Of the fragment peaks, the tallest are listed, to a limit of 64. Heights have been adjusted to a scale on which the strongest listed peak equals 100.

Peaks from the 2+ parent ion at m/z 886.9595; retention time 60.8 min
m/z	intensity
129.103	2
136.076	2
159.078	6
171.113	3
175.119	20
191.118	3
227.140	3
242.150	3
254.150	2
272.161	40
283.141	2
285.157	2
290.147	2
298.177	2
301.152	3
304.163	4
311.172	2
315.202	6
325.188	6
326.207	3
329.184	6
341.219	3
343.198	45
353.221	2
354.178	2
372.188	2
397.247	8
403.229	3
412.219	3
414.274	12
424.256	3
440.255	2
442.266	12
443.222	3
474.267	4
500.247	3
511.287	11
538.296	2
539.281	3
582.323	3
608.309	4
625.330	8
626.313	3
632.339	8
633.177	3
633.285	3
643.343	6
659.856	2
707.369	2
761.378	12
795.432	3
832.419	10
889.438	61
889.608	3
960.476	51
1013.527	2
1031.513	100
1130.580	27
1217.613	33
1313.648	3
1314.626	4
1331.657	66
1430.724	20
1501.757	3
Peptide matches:
1. TGLAVNSVAAGAESAAVER [secure, 99%]
Mods: none
Monoisotopic mass: 1771.9064 Da
Mass error: -1.1 ppm
Intensity explained: 89%
Bonds covered: 16 of 18
Protein: Sporulation domain protein (Pden_1869, A1B372)
Observed mass: 1771.904 Da
Residues the ladder does not order: T1-G2, S14-A15
Marked peaks:
129.103	2	none
136.076	2	none
159.078	6	b2
171.113	3	internal GL
175.119	20	y1
191.118	3	none
227.140	3	none
242.150	3	internal GLA
254.150	2	b3-18
272.161	40	b3
283.141	2	internal VNS-18
285.157	2	internal AVN
290.147	2	none
298.177	2	none
301.152	3	internal VNS
304.163	4	y2
311.172	2	none
315.202	6	a4
325.188	6	b4-18
326.207	3	none
329.184	6	internal SVAA
341.219	3	internal GLAV
343.198	45	b4
353.221	2	none
354.178	2	none
372.188	2	internal AVNS
397.247	8	none
403.229	3	y3
412.219	3	none
414.274	12	a5
424.256	3	b5-18
440.255	2	none
442.266	12	b5
443.222	3	none
474.267	4	y4
500.247	3	none
511.287	11	none
538.296	2	b6-18
539.281	3	b6-17
582.323	3	none
608.309	4	none
625.330	8	b7-18
626.313	3	b7-17
632.339	8	y6
633.177	3	none
633.285	3	none
643.343	6	b7
659.856	2	none
707.369	2	none
761.378	12	y7
795.432	3	b9-18
832.419	10	y8
889.438	61	y9
889.608	3	none
960.476	51	y10
1013.527	2	none
1031.513	100	y11
1130.580	27	y12
1217.613	33	y13
1313.648	3	y14-18
1314.626	4	y14-17
1331.657	66	y14
1430.724	20	y15
1501.757	3	y16

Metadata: The sample derives from Paracoccus denitrificans PD1222. Experimental condition: strain: PD1222; material: cells; time: mid-exponential phase; extract: SDS lysate, tryptic peptides (SP3). Proteolysis was carried out with trypsin. MS used: Q Exactive.